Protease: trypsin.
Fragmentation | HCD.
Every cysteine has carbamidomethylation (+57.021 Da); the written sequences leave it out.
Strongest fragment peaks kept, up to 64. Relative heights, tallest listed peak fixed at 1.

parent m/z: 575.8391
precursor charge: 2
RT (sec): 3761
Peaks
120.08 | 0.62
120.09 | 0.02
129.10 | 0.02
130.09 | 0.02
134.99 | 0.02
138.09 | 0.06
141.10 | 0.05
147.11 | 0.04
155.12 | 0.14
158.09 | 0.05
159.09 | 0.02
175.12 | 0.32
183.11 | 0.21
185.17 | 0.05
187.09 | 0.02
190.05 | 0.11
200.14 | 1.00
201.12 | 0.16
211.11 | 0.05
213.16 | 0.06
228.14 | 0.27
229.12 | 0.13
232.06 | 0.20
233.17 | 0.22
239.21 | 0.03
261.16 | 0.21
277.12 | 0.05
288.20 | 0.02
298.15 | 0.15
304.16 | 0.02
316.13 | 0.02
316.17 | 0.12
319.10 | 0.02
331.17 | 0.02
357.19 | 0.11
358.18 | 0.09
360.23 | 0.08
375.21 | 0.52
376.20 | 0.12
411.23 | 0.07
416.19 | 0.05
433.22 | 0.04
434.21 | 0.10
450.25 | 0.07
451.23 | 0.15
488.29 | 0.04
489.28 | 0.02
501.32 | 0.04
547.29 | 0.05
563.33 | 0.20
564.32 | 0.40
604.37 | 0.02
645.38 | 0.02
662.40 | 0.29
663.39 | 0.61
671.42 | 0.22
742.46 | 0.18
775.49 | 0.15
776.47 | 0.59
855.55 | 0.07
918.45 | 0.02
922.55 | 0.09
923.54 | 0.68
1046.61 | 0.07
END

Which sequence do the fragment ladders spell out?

Precursor m/z 575.8391 at 2+ works out to 1149.664 Da neutral mass.

y series, read from the C-terminus, beginning at water plus a proton (19.018):
y1 175.12: +156.10 = R
y2 304.16: +129.04 = a mass that would fit E
y3 451.23: +147.07 = F
y4 564.32: +113.09 = L/I
y5 663.39: +99.07 = V
y6 776.47: +113.08 = L/I
y7 923.54: +147.07 = F
Interval from the last y ion to the full peptide (MH+): 227.13 = maybe A + R, or L/I + N, or Q + V; order not shown

b series read N-terminus first; origin at a proton (1.007):
b2 228.14: +227.13 = maybe A + R, or L/I + N, or Q + V; order not shown
b3 375.21: +147.07 = F
b4 488.29: +113.08 = L/I

What the steps support is <227.13>FLVLF<129.04>R; they leave the rest open. Leu and Ile weigh the same, so both are written L.

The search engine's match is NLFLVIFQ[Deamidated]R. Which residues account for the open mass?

NL weighs 227.127, for the gap of 227.13.
Q[Deamidated] weighs 129.043, for the gap of 129.04.
Calculated mass 1149.655 Da; observed 1149.664 Da.

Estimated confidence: secure
Fragment assignments:
a_2: 200.14
y_7: 923.54
immonium F: 120.08
y_5: 663.39
y_6: 776.47
b_3: 375.21
y_4: 564.32
y_1: 175.12
b_2: 228.14
internal LF-28: 233.17
internal LF: 261.16
y_3: 451.23
b_3-18: 357.19
y_3-17: 434.21
b_3-17: 358.18
internal FLV: 360.23
internal LV: 213.16
internal LV-28: 185.17
b_2-17: 211.11
internal FQ[Deamidated]: 277.12
y_4-17: 547.29
y_1-17: 158.09
b_4: 488.29
y_3-18: 433.22
y_2: 304.16
internal VIFQ[Deamidated]: 489.28